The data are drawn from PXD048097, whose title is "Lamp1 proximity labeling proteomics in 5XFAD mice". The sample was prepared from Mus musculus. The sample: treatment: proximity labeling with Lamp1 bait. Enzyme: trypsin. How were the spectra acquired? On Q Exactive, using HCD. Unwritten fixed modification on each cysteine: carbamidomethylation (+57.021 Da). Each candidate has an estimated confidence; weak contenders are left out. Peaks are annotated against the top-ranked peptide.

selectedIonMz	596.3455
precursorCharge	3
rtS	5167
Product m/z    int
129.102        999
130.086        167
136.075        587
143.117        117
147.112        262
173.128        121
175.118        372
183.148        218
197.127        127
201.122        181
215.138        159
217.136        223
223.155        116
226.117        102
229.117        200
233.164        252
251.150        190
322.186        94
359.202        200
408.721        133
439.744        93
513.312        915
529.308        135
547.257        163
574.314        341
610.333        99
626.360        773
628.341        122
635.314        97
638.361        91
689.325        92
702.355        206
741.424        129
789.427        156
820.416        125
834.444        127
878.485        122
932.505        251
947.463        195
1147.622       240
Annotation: y1 (175.118) | y4 (513.312) | y5 (628.341) | y6 (741.424) | y7 (878.485) | y7(2+) (439.744) | y10 (1147.622) | y10(2+) (574.314) | y5-18 (610.333) | internal-PATHLD (635.314)
Sequences that fit:
- KVVEIAPATHLDPQLR (0.90)
Modifications: none; Theoretical neutral mass: 1786.0101 Da; Precursor mass error: +2.5 ppm; Explained intensity: 27%; Backbone bonds with an ion: 6 of 15; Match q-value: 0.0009; Observed mass: 1786.015 Da